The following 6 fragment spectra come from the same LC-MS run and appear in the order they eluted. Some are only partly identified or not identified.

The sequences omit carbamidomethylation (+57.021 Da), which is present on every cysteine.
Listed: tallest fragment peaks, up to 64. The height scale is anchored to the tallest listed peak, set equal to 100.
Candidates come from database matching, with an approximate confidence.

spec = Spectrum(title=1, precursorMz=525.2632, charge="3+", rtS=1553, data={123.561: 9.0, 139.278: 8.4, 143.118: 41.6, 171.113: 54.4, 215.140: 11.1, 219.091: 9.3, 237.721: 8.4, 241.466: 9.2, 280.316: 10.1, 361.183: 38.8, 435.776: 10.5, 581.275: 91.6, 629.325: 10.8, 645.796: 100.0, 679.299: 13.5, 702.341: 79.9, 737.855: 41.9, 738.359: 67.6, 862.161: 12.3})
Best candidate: VALEACVQARN[Deamidated]EGR
Reliability: medium, 80%
Runners-up: VALEACVQ[Deamidated]ARNEGR [very low, 10%]
The peaks do not settle the modification site.
Marked peaks, taking the likeliest candidate: 645.796 -> y11^2 | 581.275 -> y10^2 | 702.341 -> y12^2 | 738.359 -> y13^2 13C | 171.113 -> b2 | 737.855 -> y13^2 | 143.118 -> a2 | 361.183 -> y3

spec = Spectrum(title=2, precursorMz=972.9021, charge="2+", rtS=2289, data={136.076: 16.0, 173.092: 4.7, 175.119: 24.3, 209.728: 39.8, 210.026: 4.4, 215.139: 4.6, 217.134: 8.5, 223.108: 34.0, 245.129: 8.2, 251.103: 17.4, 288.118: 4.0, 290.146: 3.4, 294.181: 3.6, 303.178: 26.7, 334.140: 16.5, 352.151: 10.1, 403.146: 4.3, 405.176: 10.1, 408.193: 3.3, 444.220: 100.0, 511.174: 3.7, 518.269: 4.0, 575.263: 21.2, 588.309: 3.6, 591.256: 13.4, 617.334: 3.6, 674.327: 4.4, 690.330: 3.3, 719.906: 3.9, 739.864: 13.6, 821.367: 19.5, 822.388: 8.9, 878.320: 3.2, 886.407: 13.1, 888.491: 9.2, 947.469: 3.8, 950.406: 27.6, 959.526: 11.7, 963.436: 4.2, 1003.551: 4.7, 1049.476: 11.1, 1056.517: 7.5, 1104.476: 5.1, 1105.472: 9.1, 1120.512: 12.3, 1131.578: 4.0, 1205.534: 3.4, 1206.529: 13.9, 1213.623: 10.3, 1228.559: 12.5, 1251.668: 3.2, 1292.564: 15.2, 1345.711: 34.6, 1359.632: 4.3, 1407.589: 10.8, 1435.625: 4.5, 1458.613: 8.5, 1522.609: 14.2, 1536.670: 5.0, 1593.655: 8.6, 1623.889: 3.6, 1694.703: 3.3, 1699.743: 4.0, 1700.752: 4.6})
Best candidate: SYTADDGS[Formyl]AVEM[Oxidation]VMPGDR
Reliability: medium, 65%
Runners-up: SYTADDGS[Formyl]AVEMVM[Oxidation]PGDR [very low, 25%]
The peaks do not settle the modification site.
Marked peaks, taking the likeliest candidate: 444.220 -> y4 | 223.108 -> a2 | 950.406 -> y8 | 175.119 -> y1 | 575.263 -> y5 | 821.367 -> y7 | 251.103 -> b2 | 334.140 -> b3-H2O | 136.076 -> imm. Y | 1292.564 -> y12 | 1522.609 -> y14 | 886.407 -> y8-CH4SO | 1228.559 -> y12-CH4SO | 1120.512 -> y10 | 1049.476 -> y9 | 1407.589 -> y13 | 405.176 -> b4-H2O | 352.151 -> b3 | 1593.655 -> y15 | 1458.613 -> y14-CH4SO | 1056.517 -> y10-CH4SO | 173.092 -> internal TA | 674.327 -> y6 | 403.146 -> internal TADD | 288.118 -> internal TAD | 290.146 -> y2 | 1694.703 -> y16 | 878.320 -> b9-H2O

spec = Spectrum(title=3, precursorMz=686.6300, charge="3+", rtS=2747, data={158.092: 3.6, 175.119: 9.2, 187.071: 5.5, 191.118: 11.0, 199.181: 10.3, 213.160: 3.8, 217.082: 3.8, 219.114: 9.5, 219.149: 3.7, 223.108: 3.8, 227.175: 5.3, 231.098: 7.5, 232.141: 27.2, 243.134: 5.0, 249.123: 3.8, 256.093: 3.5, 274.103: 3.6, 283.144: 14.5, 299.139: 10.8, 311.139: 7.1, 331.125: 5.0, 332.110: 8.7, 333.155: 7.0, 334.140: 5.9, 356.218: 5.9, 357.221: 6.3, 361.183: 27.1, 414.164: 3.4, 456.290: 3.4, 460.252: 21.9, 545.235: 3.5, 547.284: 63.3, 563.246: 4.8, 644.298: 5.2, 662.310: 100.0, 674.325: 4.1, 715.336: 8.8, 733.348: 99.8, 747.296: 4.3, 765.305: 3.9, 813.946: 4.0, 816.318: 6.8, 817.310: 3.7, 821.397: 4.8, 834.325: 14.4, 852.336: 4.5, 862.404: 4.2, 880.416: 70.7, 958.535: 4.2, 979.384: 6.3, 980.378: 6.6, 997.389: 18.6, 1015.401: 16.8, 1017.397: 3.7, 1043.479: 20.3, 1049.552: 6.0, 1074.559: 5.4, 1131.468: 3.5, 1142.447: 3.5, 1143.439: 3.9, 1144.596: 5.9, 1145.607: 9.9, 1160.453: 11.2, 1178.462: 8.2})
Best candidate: FGQTEN[Deamidated]SSYYFADSVEGR
Reliability: fairly high, 95%
Runners-up: none
Cleavages seen: 13 of 17
Marked peaks: 662.310 -> y6 | 733.348 -> y7 | 880.416 -> y8 | 547.284 -> y5 | 232.141 -> y2 | 361.183 -> y3 | 460.252 -> y4 | 1043.479 -> y9 | 997.389 -> b9-H2O | 1015.401 -> b9 | 283.144 -> internal YF-CO | 834.325 -> b8-H2O | 1160.453 -> b10-H2O | 191.118 -> internal FA-CO | 219.114 -> internal FA | 175.119 -> y1 | 715.336 -> y7-H2O | 332.110 -> internal EN[Deamidated]S | 1178.462 -> b10 | 231.098 -> internal TE | 311.139 -> internal YF | 333.155 -> b3 | 334.140 -> internal FAD | 187.071 -> internal AD | 644.298 -> y6-H2O | 563.246 -> b5 | 852.336 -> b8 | 747.296 -> b7-H2O | 862.404 -> y8-H2O | 765.305 -> b7 | 274.103 -> internal ADS | 158.092 -> y1-NH3 | 545.235 -> b5-H2O | 256.093 -> internal ADS-H2O | 414.164 -> internal SYY

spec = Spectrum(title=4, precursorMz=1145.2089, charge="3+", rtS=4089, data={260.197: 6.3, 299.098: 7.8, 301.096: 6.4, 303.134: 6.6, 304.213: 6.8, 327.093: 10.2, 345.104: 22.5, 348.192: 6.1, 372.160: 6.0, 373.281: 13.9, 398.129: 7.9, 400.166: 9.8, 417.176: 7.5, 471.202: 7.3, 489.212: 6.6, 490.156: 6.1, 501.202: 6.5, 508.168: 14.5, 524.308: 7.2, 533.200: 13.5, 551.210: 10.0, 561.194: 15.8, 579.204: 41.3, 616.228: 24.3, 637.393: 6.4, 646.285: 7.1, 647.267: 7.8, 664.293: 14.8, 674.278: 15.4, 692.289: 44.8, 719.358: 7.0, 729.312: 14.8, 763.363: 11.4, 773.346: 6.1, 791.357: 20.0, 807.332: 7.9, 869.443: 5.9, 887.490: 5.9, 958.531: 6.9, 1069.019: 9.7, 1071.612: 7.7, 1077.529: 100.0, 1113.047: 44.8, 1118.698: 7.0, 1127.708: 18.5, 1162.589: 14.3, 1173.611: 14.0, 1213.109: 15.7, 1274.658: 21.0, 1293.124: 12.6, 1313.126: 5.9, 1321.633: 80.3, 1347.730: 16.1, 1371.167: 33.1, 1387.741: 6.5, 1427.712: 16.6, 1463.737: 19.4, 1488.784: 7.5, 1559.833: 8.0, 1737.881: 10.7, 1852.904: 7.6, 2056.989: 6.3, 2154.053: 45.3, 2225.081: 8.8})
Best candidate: N[Deamidated]GGDYALVGCTVAPGFDFQDFELANREDLLK via the M+1 peak
Reliability: fairly high, 90%
Runners-up: none
Cleavages seen: 19 of 30
Marked peaks: 1077.529 -> y18^2 | 1321.633 -> y23^2 | 2154.053 -> y18 | 692.289 -> b7 | 1113.047 -> y19^2 | 579.204 -> b6 | 1371.167 -> y24^2 | 345.104 -> b4 | 791.357 -> b8 | 1427.712 -> y25^2 | 1347.730 -> y11 | 561.194 -> b6-H2O | 1213.109 -> y21^2 | 674.278 -> b7-H2O | 664.293 -> a7 | 508.168 -> b5 | 1162.589 -> y20^2 | 373.281 -> y3 | 1293.124 -> y22^2 | 763.363 -> a8 | 1737.881 -> y14 | 327.093 -> b4-H2O | 551.210 -> a6 | 1069.019 -> y18-NH3^2 | 2225.081 -> y19 | 1071.612 -> y9 | 1852.904 -> y15 | 417.176 -> internal PGFD | 958.531 -> y8 | 2056.989 -> y17 | 260.197 -> y2 | 773.346 -> b8-H2O | 348.192 -> internal YAL | 490.156 -> b5-H2O | 887.490 -> y7 | 869.443 -> y14^2 | 1313.126 -> y23-NH3^2

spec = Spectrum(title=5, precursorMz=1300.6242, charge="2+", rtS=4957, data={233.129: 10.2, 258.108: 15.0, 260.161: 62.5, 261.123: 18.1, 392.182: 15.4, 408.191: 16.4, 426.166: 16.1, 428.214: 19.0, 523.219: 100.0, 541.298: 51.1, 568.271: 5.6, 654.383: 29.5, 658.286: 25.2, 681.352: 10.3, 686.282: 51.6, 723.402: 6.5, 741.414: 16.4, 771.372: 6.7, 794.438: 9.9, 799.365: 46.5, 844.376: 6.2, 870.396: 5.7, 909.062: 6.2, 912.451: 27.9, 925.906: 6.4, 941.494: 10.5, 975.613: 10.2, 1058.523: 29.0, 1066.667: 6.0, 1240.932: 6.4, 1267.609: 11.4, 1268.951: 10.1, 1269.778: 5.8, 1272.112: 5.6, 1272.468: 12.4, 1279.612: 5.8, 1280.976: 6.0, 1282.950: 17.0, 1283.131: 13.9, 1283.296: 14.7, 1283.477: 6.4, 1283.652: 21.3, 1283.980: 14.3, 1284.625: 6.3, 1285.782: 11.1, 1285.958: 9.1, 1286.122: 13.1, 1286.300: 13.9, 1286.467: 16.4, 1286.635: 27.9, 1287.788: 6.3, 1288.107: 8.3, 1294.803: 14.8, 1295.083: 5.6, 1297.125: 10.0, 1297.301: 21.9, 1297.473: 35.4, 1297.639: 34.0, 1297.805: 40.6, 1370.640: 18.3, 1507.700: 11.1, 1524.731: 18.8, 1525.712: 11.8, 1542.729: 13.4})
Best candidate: DAALGLLSAEDANETAPYFDYIIQ
Reliability: fairly high, 90%
Runners-up: none
Cleavages seen: 9 of 23
Marked peaks: 523.219 -> internal PYFD | 260.161 -> y2 | 686.282 -> internal PYFDY | 541.298 -> b6 | 799.365 -> internal PYFDYI | 654.383 -> b7 | 1058.523 -> y8 | 428.214 -> b5 | 1524.731 -> b16-H2O | 1370.640 -> b14 | 741.414 -> b8 | 408.191 -> internal PYF | 426.166 -> internal YFD | 392.182 -> internal DYI | 258.108 -> b3 | 1542.729 -> b16 | 1525.712 -> b16-NH3 | 941.494 -> b10 | 794.438 -> b9-H2O | 723.402 -> b8-H2O

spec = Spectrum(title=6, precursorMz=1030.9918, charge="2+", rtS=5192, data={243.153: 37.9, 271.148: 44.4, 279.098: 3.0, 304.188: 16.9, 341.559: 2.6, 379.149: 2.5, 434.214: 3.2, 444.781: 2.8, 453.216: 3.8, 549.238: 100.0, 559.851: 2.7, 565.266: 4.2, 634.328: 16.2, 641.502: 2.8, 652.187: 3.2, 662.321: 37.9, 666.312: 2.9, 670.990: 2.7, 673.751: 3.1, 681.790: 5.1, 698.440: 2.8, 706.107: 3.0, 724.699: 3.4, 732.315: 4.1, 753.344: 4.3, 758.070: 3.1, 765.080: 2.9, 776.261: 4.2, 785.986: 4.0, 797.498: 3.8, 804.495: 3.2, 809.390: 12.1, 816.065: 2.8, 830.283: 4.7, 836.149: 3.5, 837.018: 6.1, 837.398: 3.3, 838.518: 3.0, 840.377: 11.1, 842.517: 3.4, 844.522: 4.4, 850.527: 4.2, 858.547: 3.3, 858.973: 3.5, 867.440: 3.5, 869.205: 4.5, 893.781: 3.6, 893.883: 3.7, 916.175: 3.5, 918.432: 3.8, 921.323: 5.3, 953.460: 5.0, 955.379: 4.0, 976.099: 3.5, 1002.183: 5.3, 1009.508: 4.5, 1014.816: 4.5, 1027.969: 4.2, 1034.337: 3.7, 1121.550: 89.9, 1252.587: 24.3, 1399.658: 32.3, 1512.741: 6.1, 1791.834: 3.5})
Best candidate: [Delta:H(2)C(2)]-MIYDIFMPALSSTMTEGK
Reliability: fairly high, 90%
Runners-up: none
Cleavages seen: 11 of 17
Marked peaks: 549.238 -> b4 | 1121.550 -> y11 | 271.148 -> b2 | 662.321 -> b5 | 243.153 -> a2 | 1399.658 -> y13 | 1252.587 -> y12 | 634.328 -> a5 | 809.390 -> b6 | 840.377 -> y8 | 1512.741 -> y14 | 953.460 -> y9 | 753.344 -> y7 | 565.266 -> y5 | 434.214 -> b3 | 279.098 -> internal YD | 666.312 -> y6

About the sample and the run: The sample originates from Synechocystis sp. PCC 6803 substr. GT-I. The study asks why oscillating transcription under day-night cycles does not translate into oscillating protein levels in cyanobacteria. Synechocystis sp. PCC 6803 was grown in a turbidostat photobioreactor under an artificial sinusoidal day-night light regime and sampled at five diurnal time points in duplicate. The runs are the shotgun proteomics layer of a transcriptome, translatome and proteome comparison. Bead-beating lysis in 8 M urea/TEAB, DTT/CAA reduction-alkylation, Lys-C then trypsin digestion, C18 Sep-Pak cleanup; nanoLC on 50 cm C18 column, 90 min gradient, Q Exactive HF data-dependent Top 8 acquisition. The sample: strain: PCC 6803 substrain GT-I; material: cells; medium: BG-11; setting: turbidostat photobioreactor, artificial day-night light regime, 7% CO2. The protease here was trypsin. Which instrument and fragmentation? Q Exactive HF and HCD.